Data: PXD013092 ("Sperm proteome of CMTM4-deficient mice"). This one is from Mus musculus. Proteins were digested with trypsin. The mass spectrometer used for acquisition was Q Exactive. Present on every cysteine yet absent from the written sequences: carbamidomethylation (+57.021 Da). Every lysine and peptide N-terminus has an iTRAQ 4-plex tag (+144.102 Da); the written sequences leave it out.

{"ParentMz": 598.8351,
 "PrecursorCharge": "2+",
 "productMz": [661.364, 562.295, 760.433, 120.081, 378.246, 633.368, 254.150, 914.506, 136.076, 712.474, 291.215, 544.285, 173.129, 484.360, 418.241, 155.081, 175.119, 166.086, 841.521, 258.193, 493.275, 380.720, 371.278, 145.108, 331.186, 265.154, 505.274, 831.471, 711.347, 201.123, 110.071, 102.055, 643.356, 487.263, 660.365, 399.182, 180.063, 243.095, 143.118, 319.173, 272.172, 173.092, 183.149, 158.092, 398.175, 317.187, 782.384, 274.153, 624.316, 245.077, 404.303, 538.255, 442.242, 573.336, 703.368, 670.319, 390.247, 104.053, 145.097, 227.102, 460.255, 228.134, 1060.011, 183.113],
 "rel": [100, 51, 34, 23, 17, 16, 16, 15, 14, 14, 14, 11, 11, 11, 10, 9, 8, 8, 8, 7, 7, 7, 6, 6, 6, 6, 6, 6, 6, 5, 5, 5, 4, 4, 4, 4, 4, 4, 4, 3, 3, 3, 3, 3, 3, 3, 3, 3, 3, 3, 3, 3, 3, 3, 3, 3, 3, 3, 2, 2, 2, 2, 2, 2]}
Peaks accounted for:
166.09: y1+
265.15: y2+
319.17: b2+
418.24: b3+
505.27: b4+
562.30: b5+
661.36: b6+
760.43: b7+
831.47: b8+
487.26: b4-H2O+
544.29: b5-H2O+
643.36: b6-H2O+
914.51: b9-H2O+
390.25: a3+
633.37: a6+
145.10: internal AT-CO
155.08: internal AT-H2O
173.09: internal AT
173.13: internal TV-CO
183.11: internal TV-H2O
201.12: internal TV
120.08: imm(F)
145.11: tag ion
Shortlist:
  SSVSGVVATVF [0.99]
Modifications: only the fixed ones
Calculated mass: 1195.6570 Da
Precursor error: -1.2 ppm
Matched intensity: 60%
Cleavages seen: 9 of 10
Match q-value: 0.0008
Taxon: Mus musculus
Measured neutral mass: 1195.656 Da
Cleavage: one end was not made by the enzyme